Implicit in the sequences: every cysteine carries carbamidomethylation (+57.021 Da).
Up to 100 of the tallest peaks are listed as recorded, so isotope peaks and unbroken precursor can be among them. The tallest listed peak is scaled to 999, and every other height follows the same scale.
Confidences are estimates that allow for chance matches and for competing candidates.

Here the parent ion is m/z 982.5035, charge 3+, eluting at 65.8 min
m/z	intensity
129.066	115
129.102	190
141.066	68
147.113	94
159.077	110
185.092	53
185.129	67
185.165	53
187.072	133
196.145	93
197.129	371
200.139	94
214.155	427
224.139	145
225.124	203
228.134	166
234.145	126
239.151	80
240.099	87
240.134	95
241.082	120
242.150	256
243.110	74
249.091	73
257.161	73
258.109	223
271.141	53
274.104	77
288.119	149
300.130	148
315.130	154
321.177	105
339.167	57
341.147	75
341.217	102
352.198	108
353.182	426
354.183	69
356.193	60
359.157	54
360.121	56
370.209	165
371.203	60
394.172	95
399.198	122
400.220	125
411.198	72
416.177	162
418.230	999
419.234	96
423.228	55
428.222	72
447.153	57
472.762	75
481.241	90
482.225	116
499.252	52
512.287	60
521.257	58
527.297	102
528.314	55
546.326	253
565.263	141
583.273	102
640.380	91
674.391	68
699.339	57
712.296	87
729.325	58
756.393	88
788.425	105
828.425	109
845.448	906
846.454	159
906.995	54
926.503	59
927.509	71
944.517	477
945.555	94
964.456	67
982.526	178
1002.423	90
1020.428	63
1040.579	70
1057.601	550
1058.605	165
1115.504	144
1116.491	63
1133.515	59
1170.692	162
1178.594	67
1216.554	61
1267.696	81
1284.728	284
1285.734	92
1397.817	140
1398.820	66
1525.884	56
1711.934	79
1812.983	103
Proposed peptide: QLQETM[+15.9949]SEGITGEQLNILVGNQKPSSK
Confidence in the match: 99%
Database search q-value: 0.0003
Protein match: M18 family aminopeptidase (TDE_2589, Q73K28)
Species: Treponema denticola
Precursor neutral mass: 2944.489 Da
Residues whose order the peaks leave open: Q1-L2, T5-G9, G12-E13, N21-Q22
Peaks accounted for:
y4: 418.23
y8: 845.45
y10: 1057.60
y9: 944.52
a2: 214.16
b3-NH3: 353.18
y12: 1284.73
b2: 242.15
y5: 546.33
internal-QE: 258.11
b2-NH3: 225.12
y1-H2O: 129.10
internal-LN: 228.13
y10 iso1: 1058.61
b3: 370.21
internal-TGEQ: 416.18
y11: 1170.69
y8 iso1: 846.45
internal-GEQ: 315.13
internal-TGE: 288.12
internal-GNQ: 300.13
b2-H2O: 224.14
b10-H2O: 1115.50
y13: 1397.82
internal-EG: 187.07
y2: 234.15
y4-H2O: 400.22
internal-VGNQ: 399.20
b4-NH3: 482.23
internal-TG: 159.08
y8-NH3: 828.43
b3-H2O: 352.20
y3: 321.18
y7: 788.43
y17: 1812.98
b5-NH3: 583.27
internal-LNI: 341.22
y4 iso1: 419.23
internal-LN-CO: 200.14
y1: 147.11
y12 iso1: 1285.73
b9-H2O: 1002.42
b4-H2O: 481.24
internal-QE-H2O: 240.10
y12-NH3: 1267.70
y16: 1711.93
internal-SEG: 274.10
internal-QET-H2O: 341.15
y9++: 472.76
internal-NQ: 243.11
internal-TM[+15.9949]: 249.09
internal-QK: 257.16
y10-NH3: 1040.58
b3-NH3 iso1: 354.18
internal-TG-H2O: 141.07
y13 iso1: 1398.82
b10-NH3: 1116.49
b9: 1020.43
b11-H2O: 1216.55
internal-QLN: 356.19
internal-NQK: 371.20
b10: 1133.52
y9-H2O: 926.50
b6-H2O: 729.33
y14: 1525.88
y5-H2O: 528.31
y8++: 423.23
internal-QET: 359.16
y17++: 907.00
internal-PS: 185.09
internal-VGN: 271.14
b4: 499.25

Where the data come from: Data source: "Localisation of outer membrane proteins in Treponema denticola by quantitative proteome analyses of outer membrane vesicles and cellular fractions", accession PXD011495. The sample material stems from Treponema denticola ATCC 35405. The sample: strain: ATCC 35405. enzyme=trypsin. Which instrument and fragmentation? Q Exactive and HCD.